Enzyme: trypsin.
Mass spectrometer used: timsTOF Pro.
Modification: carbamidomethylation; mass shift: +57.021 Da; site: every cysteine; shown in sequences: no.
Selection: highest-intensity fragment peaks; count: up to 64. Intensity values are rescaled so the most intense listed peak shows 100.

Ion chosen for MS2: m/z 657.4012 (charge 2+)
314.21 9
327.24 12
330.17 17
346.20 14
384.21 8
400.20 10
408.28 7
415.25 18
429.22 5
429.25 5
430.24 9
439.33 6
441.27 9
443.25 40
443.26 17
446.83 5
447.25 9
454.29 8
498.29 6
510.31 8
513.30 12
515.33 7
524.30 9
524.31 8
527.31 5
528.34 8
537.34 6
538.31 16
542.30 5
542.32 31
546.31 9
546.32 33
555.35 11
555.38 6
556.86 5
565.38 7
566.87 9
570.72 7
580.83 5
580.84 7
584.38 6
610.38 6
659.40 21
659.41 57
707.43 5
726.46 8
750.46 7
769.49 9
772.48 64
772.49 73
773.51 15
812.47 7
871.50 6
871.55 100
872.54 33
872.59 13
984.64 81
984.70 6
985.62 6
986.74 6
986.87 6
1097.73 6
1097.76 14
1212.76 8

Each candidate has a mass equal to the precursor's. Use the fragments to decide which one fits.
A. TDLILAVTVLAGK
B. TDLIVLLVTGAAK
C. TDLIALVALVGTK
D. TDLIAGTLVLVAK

Which one? B, TDLIVLLVTGAAK. Number of matched b and y ions: 6 for A, 11 for B, 6 for C and 6 for D.

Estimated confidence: secure, 99%
Peak identities:
* 314.21 = int. LVT
* 330.17 = b3
* 415.25 = a4
* 430.24 = y5-NH3
* 439.33 = int. LIVL
* 441.27 = int. DLIV
* 443.25 = b4
* 447.25 = y5
* 524.31 = b5-H2O
* 542.32 = b5
* 546.32 = y6
* 659.41 = y7
* 772.49 = y8
* 871.55 = y9
* 984.64 = y10
* 1097.73 = y11
* 1212.76 = y12